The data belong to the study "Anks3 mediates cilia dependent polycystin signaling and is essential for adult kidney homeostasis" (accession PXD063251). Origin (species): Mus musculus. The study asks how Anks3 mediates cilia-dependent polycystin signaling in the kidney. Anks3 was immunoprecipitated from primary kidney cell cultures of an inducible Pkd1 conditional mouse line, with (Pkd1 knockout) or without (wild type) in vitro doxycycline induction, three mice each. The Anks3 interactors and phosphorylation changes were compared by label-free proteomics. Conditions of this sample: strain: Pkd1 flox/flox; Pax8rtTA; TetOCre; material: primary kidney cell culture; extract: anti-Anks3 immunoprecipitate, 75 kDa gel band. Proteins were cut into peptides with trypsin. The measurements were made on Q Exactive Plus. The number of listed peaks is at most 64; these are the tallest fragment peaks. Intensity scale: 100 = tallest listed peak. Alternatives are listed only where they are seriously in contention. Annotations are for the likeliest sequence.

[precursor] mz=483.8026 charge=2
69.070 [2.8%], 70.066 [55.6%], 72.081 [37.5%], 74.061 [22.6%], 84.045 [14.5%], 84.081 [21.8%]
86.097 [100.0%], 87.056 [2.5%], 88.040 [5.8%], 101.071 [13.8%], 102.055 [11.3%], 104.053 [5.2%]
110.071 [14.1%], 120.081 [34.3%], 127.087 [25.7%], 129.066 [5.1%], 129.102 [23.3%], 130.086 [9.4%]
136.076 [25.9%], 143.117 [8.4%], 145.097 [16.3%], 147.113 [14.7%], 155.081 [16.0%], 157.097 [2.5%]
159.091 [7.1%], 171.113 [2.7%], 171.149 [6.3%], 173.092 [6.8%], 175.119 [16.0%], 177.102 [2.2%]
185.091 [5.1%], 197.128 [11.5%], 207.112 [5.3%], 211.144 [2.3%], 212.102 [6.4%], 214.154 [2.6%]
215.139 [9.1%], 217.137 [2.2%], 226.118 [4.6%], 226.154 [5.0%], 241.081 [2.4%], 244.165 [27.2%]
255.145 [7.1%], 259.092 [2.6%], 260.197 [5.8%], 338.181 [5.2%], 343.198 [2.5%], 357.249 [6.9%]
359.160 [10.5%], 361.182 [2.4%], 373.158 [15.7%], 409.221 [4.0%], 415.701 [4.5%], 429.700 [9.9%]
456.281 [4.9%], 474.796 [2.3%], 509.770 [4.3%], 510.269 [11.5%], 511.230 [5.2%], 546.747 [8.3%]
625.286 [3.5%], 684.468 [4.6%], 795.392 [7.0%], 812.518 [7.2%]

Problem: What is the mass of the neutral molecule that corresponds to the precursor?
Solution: 965.591 Da, which is the difference m/z − 1.00728 multiplied by 2.

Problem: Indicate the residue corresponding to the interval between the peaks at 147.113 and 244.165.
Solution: Observed 97.052, residue mass 97.053, matched to proline (P).

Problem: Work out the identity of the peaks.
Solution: [(70.066, "imm P"), (74.061, "imm T"), (84.081, "imm K-NH3"), (86.097, "imm L/I"), (127.087, "a_2"), (129.102, "y_1-H2O"), (130.086, "y_1-NH3"), (147.113, "y_1"), (155.081, "b_2"), (212.102, "b_3"), (226.118, "PGA internal"), (226.154, "y_2-H2O"), (244.165, "y_2"), (343.198, "GATL internal"), (357.249, "y_3"), (474.796, "precursor-H2O^2"), (684.468, "y_6"), (812.518, "y_8")]

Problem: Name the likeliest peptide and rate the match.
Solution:
  GPGATLILPK (99%)

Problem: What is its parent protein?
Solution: Little elongation complex subunit 1 (Ice1, E9Q286), residues 727 to 736.

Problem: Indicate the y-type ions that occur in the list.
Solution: y1, y2, y3, y6 and y8.

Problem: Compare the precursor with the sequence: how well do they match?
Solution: The calculated m/z comes out at 483.8028, for an error of -0.3 ppm.

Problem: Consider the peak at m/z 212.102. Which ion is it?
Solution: The m/z 212.102 peak is b_3, meaning the first 3 residues (GPG), charge 1+.